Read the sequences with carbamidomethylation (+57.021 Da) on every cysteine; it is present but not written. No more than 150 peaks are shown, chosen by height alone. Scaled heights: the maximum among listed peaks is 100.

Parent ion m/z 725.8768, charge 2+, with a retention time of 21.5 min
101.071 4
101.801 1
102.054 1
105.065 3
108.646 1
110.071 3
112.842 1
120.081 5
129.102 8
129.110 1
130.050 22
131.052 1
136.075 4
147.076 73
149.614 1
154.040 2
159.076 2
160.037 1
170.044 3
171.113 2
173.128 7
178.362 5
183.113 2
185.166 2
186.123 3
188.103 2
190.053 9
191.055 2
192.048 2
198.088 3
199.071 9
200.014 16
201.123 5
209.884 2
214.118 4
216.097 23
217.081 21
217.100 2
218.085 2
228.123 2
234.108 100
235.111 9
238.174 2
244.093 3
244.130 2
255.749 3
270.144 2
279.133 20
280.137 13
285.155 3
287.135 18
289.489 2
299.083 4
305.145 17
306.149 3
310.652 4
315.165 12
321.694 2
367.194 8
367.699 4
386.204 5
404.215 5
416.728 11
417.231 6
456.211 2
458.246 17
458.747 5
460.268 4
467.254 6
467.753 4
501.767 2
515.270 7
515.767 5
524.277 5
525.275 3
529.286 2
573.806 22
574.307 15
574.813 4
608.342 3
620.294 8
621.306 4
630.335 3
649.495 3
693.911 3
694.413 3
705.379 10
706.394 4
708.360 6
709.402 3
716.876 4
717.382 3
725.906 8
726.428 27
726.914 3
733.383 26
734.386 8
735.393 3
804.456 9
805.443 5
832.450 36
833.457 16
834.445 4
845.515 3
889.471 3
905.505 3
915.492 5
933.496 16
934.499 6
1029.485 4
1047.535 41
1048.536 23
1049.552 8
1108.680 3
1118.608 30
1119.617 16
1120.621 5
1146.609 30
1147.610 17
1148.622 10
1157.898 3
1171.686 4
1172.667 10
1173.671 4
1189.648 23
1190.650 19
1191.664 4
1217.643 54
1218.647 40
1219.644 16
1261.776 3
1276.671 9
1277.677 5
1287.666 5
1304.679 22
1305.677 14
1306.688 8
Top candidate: RGFVCIVTNVASQ
Est. probability: 99%
Modified residues: only the fixed ones
Calculated monoisotopic mass: 1449.7398 Da
Mass error: -0.5 ppm
Matched intensity: 77%
Backbone bonds with an ion: 9 of 12
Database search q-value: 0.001
Source protein: Phospholipid hydroperoxide glutathione peroxidase GPX4 (GPX4, P36969)
Taxon: Homo sapiens
Specificity: one end was not made by the enzyme
Fragment matches:
immonium Q: 101.071
immonium F: 120.081
y1-NH3: 130.050
y1-NH3 13C: 131.052
y1: 147.076
internal AS: 159.076
internal VA: 171.113
internal VT-CO: 173.128
internal VT-H2O: 183.113
internal NV-CO: 186.123
internal VT: 201.123
internal NV: 214.118
y2-H2O: 216.097
y2-NH3: 217.081
y2-H2O 13C: 217.100
y2-NH3 13C: 218.085
y2: 234.108
y2 13C: 235.111
internal NVA: 285.155
y3-H2O: 287.135
y3: 305.145
y3 13C: 306.149
internal VTN: 315.165
b6^2: 367.194
b6^2 13C: 367.699
y4-H2O: 386.204
y4: 404.215
b7^2: 416.728
b7^2 13C: 417.231
b8-H2O^2: 458.246
b8-H2O^2 13C: 458.747
b4: 460.268
b8^2: 467.254
b8^2 13C: 467.753
b9-H2O^2: 515.270
b9-H2O^2 13C: 515.767
b9^2: 524.277
b10^2: 573.806
b10^2 13C: 574.307
b10^2 13C2: 574.813
b5: 620.294
precursor-H2O^2: 716.876
precursor-H2O^2 13C: 717.382
b6: 733.383
b6 13C: 734.386
b6 13C2: 735.393
a7: 804.456
b7: 832.450
b7 13C: 833.457
a8: 905.505
b8-H2O: 915.492
b8: 933.496
b8 13C: 934.499
b9: 1047.535
b9 13C: 1048.536
a10: 1118.608
a10 13C: 1119.617
a10 13C2: 1120.621
b10: 1146.609
b10 13C: 1147.610
b10 13C2: 1148.622
a11: 1189.648
a11 13C: 1190.650
b11: 1217.643
b11 13C: 1218.647
b11 13C2: 1219.644
b12-NH3: 1287.666
b12: 1304.679
b12 13C: 1305.677
b12 13C2: 1306.688

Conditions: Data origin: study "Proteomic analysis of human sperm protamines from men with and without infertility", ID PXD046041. The sample was prepared from Homo sapiens. The study assesses protamine isoforms and post-translational modifications in human sperm to find how they differ in infertile men with reduced sperm motility or low sperm count. Sperm from fertile normozoospermic men, infertile asthenozoospermic men and infertile oligoasthenoteratozoospermic men were analysed by top-down and bottom-up LC-MS. These bottom-up runs digest gel-isolated protamine bands with trypsin, chymotrypsin or elastase. The sample: material: sperm; extract: acid-extracted protamines, gel bands of protamine 1 and 2. Peptides were generated by digestion with chymotrypsin. Instrument used: Orbitrap Fusion Lumos.